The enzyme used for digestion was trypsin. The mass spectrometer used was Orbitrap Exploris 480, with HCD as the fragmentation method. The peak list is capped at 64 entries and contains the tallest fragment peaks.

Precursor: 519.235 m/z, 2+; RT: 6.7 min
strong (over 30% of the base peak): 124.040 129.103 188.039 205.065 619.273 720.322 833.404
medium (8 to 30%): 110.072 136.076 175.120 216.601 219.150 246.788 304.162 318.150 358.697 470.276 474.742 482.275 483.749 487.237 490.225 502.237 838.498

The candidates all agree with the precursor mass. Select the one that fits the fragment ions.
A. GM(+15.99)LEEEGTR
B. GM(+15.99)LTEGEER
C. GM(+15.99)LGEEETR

Final answer: B, GM(+15.99)LTEGEER.

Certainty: 99%
Labelled peaks:
833.40 y7
720.32 y6
205.07 b2
619.27 y5
490.23 y4
487.24 precursor-CH4SO²⁺
175.12 y1
304.16 y2
318.15 b3